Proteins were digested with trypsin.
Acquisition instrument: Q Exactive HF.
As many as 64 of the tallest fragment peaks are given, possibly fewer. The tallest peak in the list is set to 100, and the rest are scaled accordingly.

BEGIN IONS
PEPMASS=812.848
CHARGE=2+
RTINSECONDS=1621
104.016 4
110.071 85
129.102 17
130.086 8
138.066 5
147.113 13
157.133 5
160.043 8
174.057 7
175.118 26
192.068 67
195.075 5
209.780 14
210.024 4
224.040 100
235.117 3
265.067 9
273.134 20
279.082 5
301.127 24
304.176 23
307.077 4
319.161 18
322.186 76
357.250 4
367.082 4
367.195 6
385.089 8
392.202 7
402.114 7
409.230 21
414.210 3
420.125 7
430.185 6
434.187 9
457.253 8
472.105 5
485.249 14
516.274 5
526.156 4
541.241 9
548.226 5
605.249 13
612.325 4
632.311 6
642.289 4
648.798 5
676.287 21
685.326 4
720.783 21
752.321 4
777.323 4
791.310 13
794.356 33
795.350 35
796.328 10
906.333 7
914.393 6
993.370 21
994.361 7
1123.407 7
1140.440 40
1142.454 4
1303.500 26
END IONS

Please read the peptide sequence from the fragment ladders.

Precursor: m/z 812.848; charge: 2+; neutral mass: 1623.681 Da.

Stepping through the y ions from the C-terminus, beginning from water plus a proton (19.018):
y1 147.113: +128.095 = K
y3 319.161: +172.048 = perhaps D + G (order unknown)
y4 434.187: +115.026 = D
y5 548.226: +114.039 = N
y6 605.249: +57.023 = G
y7 676.287: +71.038 = A
y8 791.310: +115.023 = D
y9 906.333: +115.023 = D
y10 993.370: +87.037 = S
y11 1140.440: +147.070 = F
y12 1303.500: +163.060 = Y
End of the y ladder to MH+: 321.19 = a gap, left open

b ladder as read from the N-terminus, with a proton (1.007) as the base:
b 322.186: +321.179 = a gap, left open
b 485.249: +163.063 = Y
b 632.311: +147.062 = F

These steps get as far as [gap 321.179]YFSDDAGND[gap 172.048]K, leaving the gaps open.

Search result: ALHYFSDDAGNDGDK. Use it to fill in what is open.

ALH accounts for the 321.179 gap (calc. 321.180).
GD accounts for the 172.048 gap (calc. 172.048).
Its calculated mass is 1623.680 Da, and the precursor gives 1623.681.

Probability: 99%
Ions assigned: 147.113 y1, 319.161 y3, 434.187 y4, 548.226 y5, 605.249 y6, 676.287 y7, 791.310 y8, 906.333 y9, 993.370 y10, 1140.440 y11, 1303.500 y12, 720.783 y13^2, 777.323 y14^2, 322.186 b3, 485.249 b4, 632.311 b5, 129.102 y1-H2O, 130.086 y1-NH3, 1123.407 y11-NH3, 304.176 b3-H2O, 157.133 a2, 457.253 a4, 273.134 internal HY-CO, 301.127 internal HY, 414.210 internal LHY, 110.071 immonium H